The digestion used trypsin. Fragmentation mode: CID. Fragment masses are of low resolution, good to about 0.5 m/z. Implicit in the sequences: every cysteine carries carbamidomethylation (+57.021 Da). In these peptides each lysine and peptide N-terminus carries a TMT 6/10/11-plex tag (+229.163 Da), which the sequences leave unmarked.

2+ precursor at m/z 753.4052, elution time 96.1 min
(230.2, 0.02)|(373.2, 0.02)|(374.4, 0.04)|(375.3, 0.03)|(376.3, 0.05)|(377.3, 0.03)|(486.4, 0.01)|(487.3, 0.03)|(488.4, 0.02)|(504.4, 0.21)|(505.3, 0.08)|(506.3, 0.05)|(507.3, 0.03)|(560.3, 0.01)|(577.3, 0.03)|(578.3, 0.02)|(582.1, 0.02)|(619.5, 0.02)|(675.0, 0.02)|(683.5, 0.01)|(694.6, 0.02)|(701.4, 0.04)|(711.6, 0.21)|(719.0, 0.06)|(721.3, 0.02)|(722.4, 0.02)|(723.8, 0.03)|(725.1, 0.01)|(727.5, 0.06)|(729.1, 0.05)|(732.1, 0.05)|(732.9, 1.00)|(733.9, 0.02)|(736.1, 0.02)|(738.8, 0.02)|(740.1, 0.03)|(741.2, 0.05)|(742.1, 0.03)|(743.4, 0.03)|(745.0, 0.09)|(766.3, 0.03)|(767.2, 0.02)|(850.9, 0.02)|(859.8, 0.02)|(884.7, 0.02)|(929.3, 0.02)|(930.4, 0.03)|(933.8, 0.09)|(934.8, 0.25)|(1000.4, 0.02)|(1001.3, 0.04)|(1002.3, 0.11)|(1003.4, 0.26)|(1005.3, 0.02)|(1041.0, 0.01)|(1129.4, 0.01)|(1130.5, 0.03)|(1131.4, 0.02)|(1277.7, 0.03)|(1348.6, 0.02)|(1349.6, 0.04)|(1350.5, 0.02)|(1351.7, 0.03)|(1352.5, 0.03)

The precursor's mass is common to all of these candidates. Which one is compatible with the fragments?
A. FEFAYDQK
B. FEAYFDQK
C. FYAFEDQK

The peptide is FEAYFDQK (B).

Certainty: very strong, 99%
Fragment ions: 376.3 = y(1); 377.3 = b(1); 487.3 = y(2)-NH3; 504.4 = y(2); 505.3 = y(2) M+1; 506.3 = b(2); 577.3 = b(3); 766.3 = y(4); 1000.4 = y(6); 1002.3 = b(6); 1130.5 = b(7); 1131.4 = b(7) M+1